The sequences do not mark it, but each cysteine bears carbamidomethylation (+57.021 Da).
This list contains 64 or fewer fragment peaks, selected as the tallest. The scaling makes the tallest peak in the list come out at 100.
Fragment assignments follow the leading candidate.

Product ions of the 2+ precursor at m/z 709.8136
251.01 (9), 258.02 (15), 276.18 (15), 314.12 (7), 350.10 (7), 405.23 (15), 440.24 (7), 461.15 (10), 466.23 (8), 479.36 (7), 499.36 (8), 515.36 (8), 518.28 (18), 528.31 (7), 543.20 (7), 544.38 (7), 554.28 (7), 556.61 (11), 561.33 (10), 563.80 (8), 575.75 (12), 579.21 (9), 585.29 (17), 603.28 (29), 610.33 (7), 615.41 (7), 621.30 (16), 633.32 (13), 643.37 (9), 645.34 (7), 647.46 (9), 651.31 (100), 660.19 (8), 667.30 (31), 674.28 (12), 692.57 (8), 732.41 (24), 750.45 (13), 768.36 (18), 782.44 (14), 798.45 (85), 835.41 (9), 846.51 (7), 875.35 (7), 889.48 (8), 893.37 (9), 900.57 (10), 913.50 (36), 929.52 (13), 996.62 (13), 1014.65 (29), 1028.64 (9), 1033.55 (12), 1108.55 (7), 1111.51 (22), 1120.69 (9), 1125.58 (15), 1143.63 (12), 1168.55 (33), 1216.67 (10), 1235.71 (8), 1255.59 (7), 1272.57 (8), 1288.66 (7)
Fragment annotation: 251.01 b(2), 276.18 y(2), 405.23 b(4), 554.28 y(4), 603.28 b(6)-H2O, 621.30 b(6), 633.32 y(5)-H2O, 651.31 y(5), 750.45 b(7)-H2O, 768.36 b(7), 798.45 y(6), 913.50 y(7), 1111.51 y(9), 1125.58 b(10)-H2O, 1143.63 b(10), 1168.55 y(10), 1255.59 y(11), 1272.57 b(11)
Peptide candidates:
1. YSGPTDFPYDEK (99%)
Modified residues: none | Elemental formula: C65H87N13O23 | Mass error: +6.2 ppm | Explained intensity: 48% | Backbone bonds with an ion: 10 of 11 | Species: Leishmania donovani | Observed mass: 1417.613 Da | Residues the ladder does not order: Y9-D10

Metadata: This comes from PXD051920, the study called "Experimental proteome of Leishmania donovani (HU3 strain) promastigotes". The sample comes from Leishmania donovani. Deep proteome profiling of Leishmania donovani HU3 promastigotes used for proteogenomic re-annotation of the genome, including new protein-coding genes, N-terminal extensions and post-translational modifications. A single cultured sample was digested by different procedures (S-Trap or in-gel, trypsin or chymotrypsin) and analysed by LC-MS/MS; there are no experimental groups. Recorded for this sample: strain: HU3; material: promastigote cells; time: mid-logarithmic growth phase; medium: RPMI with 10% fetal bovine serum and hemin. enzyme=trypsin. The mass spectrometer was LTQ Orbitrap Velos. Fragment m/z values are accurate only to about 0.5.